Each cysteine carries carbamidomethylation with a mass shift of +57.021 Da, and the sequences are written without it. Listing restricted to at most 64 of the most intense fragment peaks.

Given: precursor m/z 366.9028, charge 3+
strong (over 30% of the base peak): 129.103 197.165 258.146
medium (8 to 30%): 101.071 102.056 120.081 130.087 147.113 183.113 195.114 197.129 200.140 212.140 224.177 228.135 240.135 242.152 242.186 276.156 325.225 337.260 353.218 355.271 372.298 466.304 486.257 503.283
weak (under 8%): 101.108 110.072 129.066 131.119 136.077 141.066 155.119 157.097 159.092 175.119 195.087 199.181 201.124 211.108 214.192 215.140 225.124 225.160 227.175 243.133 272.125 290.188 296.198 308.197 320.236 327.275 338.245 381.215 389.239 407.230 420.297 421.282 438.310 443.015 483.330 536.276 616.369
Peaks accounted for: y(1)-H2O 129.103; y(2)-H2O 258.146; y(1) 147.113; y(1)-NH3 130.087; b(3) 355.271; y(2) 276.156; Q immonium 101.071; y(4)-NH3 486.257; y(4) 503.283; b(3)-H2O 337.260; b(4)-NH3 466.304; E immonium 102.056; b(2)-H2O 224.177; b(2) 242.186; y(3) 389.239; a(3) 327.275; a(1) 101.108; a(2) 214.192; b(4) 483.330; y(5) 616.369; b(3)-NH3 338.245; b(2)-NH3 225.160
Proposed peptide: KILQLNIEK
ID confidence: firm, 99%
Modifications: none | Mass error: +5.2 ppm | Matched intensity: 54% | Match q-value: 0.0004 | Neutral mass: 1097.687 Da

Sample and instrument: Conditions of this sample: material: cell pellet. Peptides were generated by digestion with trypsin. Source instrument: Q Exactive.